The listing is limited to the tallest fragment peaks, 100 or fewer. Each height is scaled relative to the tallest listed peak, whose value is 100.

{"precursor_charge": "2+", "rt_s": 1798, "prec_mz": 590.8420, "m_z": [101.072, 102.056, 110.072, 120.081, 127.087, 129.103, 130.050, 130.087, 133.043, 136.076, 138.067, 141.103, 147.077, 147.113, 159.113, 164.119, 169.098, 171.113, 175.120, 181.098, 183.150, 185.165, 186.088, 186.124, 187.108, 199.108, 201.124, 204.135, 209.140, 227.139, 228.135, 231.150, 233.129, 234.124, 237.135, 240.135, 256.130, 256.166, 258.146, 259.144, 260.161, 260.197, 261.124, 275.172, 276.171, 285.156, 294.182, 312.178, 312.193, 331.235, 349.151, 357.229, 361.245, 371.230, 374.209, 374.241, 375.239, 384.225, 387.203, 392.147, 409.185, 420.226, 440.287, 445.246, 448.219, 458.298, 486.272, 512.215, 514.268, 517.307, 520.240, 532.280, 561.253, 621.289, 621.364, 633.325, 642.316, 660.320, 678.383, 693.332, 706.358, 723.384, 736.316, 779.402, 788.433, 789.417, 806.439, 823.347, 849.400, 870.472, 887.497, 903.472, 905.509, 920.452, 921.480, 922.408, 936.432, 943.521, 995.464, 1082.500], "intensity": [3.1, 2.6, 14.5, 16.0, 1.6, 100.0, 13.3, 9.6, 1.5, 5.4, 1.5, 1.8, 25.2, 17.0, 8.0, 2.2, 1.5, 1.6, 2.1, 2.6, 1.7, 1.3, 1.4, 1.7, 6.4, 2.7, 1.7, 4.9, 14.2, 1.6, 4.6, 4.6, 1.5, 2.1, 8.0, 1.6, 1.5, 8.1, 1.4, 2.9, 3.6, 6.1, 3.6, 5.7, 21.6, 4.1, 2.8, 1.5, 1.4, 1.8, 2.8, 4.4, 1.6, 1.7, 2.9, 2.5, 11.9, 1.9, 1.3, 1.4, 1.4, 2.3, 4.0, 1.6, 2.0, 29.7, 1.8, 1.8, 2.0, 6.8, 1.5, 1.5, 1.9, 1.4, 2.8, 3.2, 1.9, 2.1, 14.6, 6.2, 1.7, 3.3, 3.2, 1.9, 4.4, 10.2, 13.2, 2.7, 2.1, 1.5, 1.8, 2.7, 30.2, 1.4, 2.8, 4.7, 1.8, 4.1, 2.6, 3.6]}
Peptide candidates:
1) FKVQGYPTIK [0.99]
Modified residues: none
Monoisotopic mass: 1179.6652 Da
Intensity explained: 59%
Backbone bonds with an ion: 9 of 9
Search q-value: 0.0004
Stretches of unproven order: none
Peak assignments:
129.103 y1-18
905.509 y8
458.298 y4
276.171 b2
147.113 y1
120.081 Imm-F
678.383 y6
806.439 y7
375.239 b3
789.417 y7-17
130.087 y1-17
517.307 y9^2+
260.197 y2
136.076 Imm-Y
788.433 y7-18
357.229 b3-18
285.156 internal VQG
440.287 y4-18
723.384 b6
101.072 Imm-Q
259.144 b2-17
621.364 y5
294.182 internal PTI-18
349.151 internal QGY
921.480 b8
903.472 b8-18
448.219 internal VQGY
486.272 b4-17
887.497 y8-18
706.358 b6-17
361.245 y3
312.193 internal PTI

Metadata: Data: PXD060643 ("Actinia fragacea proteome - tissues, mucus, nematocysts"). The analysed material came from Actinia fragacea. Conditions of this sample: extract: SDT buffer protein extract, trypsin digest. The digest was prepared with trypsin. Acquisition: HCD on Q Exactive HF.